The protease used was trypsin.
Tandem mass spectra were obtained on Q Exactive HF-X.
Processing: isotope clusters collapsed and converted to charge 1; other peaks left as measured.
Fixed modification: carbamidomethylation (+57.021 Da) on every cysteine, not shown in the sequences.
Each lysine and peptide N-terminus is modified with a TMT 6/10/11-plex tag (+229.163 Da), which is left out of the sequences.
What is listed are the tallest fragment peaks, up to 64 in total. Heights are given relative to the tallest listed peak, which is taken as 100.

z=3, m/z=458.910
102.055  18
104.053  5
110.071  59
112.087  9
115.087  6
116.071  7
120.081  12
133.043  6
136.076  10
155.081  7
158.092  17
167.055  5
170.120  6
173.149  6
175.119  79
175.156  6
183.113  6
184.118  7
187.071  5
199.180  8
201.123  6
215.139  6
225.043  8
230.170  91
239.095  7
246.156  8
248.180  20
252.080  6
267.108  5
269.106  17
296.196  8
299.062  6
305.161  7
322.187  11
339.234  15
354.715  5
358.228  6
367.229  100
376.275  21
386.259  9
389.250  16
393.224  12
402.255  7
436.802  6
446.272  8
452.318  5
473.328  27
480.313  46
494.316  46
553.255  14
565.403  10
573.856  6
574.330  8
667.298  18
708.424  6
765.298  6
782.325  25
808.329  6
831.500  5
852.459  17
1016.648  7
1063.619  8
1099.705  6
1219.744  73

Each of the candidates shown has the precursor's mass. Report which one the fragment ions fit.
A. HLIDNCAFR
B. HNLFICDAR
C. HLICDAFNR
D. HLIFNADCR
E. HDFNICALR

A, peptide HLIDNCAFR.

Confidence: 0.99
Fragment annotation: immonium H (110.071) | immonium R-NH3 (112.087) | immonium F (120.081) | immonium C(cam) (133.043) | y1-NH3 (158.092) | y1 (175.119) | b1²⁺ (184.118) | whole tag (230.170) | y2-NH3 (305.161) | y2 (322.187) | a1 (339.234) | b4²⁺ (354.715) | b1 (367.229) | y3 (393.224) | a2 (452.318) | b2 (480.313) | y4 (553.255) | a3 (565.403) | y5 (667.298) | b4 (708.424) | y6-NH3 (765.298) | y6 (782.325)